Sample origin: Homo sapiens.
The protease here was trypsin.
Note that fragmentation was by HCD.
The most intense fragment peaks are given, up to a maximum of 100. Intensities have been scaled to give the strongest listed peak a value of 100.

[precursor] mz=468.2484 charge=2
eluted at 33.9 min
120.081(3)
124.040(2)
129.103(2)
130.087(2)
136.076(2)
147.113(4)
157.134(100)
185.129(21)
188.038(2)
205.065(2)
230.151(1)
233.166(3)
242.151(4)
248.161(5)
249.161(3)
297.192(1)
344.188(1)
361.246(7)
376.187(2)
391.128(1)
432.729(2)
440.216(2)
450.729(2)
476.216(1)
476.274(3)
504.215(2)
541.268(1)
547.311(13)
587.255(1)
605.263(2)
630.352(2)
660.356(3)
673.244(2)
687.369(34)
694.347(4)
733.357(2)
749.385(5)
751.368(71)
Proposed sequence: AIGM(+15.99)ADLTK (almost certain, 99%)
PTMs: oxidation on M4
Calculated mass: 934.4794 Da
Precursor mass error: +3.1 ppm
Protein's organism: Homo sapiens
Precursor neutral mass: 934.482 Da
Explained peaks: 147.113 = y1, 248.161 = y2, 361.246 = y3, 476.274 = y4, 547.311 = y5, 694.347 = y6, 751.368 = y7, 376.187 = y7^2+, 432.729 = y8^2+, 185.129 = b2, 242.151 = b3, 129.103 = y1-H2O, 130.087 = y1-NH3, 230.151 = y2-H2O, 630.352 = y6-CH4SO, 687.369 = y7-CH4SO, 733.357 = y7-H2O, 344.188 = y7-CH4SO^2+, 157.134 = a2, 205.065 = GM(+15.99) internal, 391.128 = GM(+15.99)AD internal